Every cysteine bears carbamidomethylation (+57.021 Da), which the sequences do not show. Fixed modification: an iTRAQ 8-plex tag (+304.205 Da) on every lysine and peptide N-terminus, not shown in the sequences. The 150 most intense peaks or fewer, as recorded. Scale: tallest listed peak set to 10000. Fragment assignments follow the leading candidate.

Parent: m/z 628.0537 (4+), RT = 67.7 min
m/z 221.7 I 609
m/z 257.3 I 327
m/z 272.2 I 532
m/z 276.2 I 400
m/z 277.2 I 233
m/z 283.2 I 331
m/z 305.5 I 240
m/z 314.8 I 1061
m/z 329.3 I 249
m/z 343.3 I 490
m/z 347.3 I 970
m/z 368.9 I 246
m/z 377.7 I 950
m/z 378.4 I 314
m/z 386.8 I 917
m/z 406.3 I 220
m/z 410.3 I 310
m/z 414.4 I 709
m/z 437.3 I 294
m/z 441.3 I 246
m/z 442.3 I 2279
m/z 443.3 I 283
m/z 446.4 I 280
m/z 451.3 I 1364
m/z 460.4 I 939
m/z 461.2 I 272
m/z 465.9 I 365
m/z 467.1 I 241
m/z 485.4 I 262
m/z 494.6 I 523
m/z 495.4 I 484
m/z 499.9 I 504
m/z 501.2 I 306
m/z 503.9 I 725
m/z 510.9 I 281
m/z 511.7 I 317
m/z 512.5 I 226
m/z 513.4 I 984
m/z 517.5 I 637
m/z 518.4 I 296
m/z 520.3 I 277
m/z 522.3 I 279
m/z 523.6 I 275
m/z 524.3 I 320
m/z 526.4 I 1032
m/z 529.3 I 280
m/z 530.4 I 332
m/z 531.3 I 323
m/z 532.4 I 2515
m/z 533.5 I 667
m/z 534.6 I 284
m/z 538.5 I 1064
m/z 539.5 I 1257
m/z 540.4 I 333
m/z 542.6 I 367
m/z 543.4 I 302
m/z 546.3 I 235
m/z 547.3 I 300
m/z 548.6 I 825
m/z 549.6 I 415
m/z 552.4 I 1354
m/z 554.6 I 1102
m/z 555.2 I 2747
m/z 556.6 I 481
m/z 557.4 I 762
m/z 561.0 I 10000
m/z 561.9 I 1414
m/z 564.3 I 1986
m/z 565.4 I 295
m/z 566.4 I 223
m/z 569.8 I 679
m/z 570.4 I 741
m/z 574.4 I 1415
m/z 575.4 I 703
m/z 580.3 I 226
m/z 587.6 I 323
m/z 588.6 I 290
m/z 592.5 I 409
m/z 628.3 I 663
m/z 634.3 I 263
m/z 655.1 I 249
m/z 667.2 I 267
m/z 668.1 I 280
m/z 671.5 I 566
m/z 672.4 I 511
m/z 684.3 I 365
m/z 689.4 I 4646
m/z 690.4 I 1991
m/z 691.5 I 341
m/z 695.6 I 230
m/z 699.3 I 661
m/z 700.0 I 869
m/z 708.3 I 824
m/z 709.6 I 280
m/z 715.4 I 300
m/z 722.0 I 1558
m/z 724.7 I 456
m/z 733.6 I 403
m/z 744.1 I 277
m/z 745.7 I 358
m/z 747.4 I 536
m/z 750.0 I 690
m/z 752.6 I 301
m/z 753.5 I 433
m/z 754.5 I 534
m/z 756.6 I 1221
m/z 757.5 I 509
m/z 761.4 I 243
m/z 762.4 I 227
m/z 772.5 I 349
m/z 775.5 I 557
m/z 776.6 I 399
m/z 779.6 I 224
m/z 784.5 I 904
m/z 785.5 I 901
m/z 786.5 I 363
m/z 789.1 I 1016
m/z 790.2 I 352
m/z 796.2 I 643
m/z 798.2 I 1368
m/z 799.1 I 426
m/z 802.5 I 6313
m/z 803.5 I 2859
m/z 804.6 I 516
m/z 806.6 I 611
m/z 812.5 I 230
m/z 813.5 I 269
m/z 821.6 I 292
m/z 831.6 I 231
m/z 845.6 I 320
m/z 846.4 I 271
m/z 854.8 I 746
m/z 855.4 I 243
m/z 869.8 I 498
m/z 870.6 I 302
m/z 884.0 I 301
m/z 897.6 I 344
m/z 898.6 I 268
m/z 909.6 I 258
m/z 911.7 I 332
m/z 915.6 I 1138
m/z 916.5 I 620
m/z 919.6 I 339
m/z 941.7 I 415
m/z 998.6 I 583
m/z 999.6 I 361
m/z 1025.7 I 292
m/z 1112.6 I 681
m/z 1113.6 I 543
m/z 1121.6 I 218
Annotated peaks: none
Best hit: no confident match
Neutral mass: 2508.186 Da

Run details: The sample under study is from Rattus rattus. Digested with trypsin. MS/MS on LTQ Orbitrap Velos, fragmentation by CID. Expect fragment mass errors of up to 0.5 m/z.